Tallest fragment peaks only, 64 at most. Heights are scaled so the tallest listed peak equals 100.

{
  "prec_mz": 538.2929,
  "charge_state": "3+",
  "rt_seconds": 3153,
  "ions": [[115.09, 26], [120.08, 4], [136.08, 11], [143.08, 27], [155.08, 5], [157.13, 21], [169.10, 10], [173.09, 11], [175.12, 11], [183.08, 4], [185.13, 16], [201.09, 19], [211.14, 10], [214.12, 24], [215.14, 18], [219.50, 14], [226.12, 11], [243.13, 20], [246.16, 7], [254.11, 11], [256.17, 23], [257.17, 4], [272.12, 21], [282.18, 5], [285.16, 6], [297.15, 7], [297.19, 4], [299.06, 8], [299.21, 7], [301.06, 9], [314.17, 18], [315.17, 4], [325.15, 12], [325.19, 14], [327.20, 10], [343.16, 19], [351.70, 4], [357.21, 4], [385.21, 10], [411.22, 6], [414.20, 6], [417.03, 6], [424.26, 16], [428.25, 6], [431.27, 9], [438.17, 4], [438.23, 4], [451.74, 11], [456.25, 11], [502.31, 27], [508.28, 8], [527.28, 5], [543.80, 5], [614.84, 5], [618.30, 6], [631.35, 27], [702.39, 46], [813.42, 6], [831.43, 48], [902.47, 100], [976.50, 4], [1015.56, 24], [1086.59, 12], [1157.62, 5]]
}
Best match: AALEAAAIAEAEAK[Carbamidomethyl]AR - strong, 90%
Mods: carbamidomethylation on K14; Precursor error: -0.7 ppm; Bonds covered: 14 of 15; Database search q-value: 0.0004; Neutral mass: 1611.857 Da; Order taken from the database: none
Interpreted peaks:
175.12 → y1+ +R
246.16 → y2+ +A
431.27 → y3+ +K[Carbamidomethyl]
502.31 → y4+ +A
631.35 → y5+ +E
702.39 → y6+ +A
351.70 → y6++
831.43 → y7+ +E
902.47 → y8+ +A
451.74 → y8++
1015.56 → y9+ +I
508.28 → y9++
1086.59 → y10+ +A
543.80 → y10++
1157.62 → y11+ +A
614.84 → y12++ +A
143.08 → b2+ +AA
256.17 → b3+ +L
385.21 → b4+ +E
456.25 → b5+ +A
527.28 → b6+ +A
813.42 → y7-H2O+
438.23 → b5-H2O+
115.09 → a2+
357.21 → a4+
428.25 → a5+
157.13 → AL-CO internal
173.09 → EA-CO internal
183.08 → EA-H2O internal
185.13 → AL internal
201.09 → EA internal
214.12 → AAA internal
215.14 → LE-CO internal
243.13 → LE internal
254.11 → EAA-H2O internal
272.12 → EAA internal
314.17 → ALE internal
327.20 → AAAI internal
343.16 → EAAA internal

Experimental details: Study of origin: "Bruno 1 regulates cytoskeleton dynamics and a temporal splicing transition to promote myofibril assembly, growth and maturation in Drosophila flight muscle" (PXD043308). Organism(s): Drosophila melanogaster. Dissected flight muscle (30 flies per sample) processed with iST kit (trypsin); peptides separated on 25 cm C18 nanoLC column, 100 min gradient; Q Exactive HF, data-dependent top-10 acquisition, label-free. Sample conditions: material: flight muscle. Digestion protease: trypsin. Instrument: Q Exactive HF, HCD.